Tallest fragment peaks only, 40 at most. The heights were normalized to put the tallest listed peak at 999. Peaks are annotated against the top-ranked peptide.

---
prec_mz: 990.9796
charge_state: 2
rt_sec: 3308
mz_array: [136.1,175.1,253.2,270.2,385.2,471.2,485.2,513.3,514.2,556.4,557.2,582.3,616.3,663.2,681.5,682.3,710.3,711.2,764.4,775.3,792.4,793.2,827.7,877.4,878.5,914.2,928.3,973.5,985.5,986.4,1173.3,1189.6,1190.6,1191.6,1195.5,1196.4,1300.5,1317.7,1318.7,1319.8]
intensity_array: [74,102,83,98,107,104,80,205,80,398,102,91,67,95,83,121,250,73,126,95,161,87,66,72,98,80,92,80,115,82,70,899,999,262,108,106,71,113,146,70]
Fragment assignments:
- 175.1: y1 +R
- 764.4: y6
- 877.4: y7 +I
- 1189.6: y10 +PSQ
- 1317.7: y11 +Q
- 270.2: b2 +LR
- 385.2: b3 +D
- 513.3: b5 +GA
- 792.4: b7 +C[Trioxidation]Q
- 1318.7: b12
- 253.2: b2-NH3
- 775.3: b7-NH3
- 1300.5: b12-H2O
- 485.2: a5
- 514.2: b5 M+1
- 793.2: b7 M+1
- 1319.8: b12 M+1
Proposed sequence: LRDGAC[Trioxidation]QPSQITNNFLR
Confidence: probable
PTMs: trioxidation on C6
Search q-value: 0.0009
Neutral mass: 1979.945 Da
Residues the ladder does not order: L1-R2, G4-A5, P8-Q10, N13-L16

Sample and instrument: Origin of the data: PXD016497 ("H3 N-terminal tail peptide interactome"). The sample comes from Xenopus laevis. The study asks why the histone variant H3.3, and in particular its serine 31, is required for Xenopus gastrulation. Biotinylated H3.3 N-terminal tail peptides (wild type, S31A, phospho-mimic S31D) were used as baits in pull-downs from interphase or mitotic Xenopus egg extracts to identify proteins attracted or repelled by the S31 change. Conditions of this sample: material: egg extract; extract: biotinylated H3.3 N-terminal tail peptide pull-down, streptavidin beads. The digesting enzyme was trypsin. Measured on Orbitrap Fusion (HCD). Fragment tolerance: 0.5 m/z.